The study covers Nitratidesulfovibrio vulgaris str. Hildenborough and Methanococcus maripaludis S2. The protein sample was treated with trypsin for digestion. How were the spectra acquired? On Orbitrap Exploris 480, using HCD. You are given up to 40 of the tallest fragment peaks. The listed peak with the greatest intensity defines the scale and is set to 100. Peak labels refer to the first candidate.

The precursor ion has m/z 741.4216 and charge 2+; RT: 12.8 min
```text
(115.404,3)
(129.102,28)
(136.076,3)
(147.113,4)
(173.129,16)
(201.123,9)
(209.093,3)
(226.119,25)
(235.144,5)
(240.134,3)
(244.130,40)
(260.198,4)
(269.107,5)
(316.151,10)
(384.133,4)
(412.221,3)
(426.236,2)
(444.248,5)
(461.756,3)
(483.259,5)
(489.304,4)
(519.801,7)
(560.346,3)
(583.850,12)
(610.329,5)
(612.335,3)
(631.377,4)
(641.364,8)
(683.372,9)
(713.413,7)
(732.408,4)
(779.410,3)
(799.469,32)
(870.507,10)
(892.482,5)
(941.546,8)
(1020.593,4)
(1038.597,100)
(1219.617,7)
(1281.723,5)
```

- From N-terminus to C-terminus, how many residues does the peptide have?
  Residue count: 15.

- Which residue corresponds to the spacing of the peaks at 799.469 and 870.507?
  They sit 71.038 apart, and that matches alanine (A) (residue mass 71.037).

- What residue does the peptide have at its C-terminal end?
  It is lysine (K).

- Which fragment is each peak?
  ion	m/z
y1 +K	147.113
y2 +L	260.198
y4 +TQ	489.304
y5 +A	560.346
y6 +A	631.377
y8 +PA	799.469
y9 +A	870.507
y10 +A	941.546
y11 +P	1038.597
y11 2+	519.801
y12 2+ +K	583.850
y13 +D	1281.723
y13 2+	641.364
b2 +TV	201.123
b3 +D	316.151
b4 +K	444.248
b6 +PA	612.335
b7 +A	683.372
b9 2+ +PA	426.236
b10 2+ +A	461.756
y1-H2O	129.102
y11-H2O	1020.593
a2	173.129
parent-H2O 2+	732.408
internal PAA	240.134
internal DK	244.130
internal DKPA	412.221

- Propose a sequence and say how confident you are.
  TVDKPAAPAAATQLK
P(correct): 0.99

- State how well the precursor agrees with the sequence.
  The theoretical value, m/z 741.4197, yields a relative error of +2.5 ppm.

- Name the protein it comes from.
  S-layer protein (slp, Q6M088, Methanococcus maripaludis), residues 327 to 341.

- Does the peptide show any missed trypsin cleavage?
  No.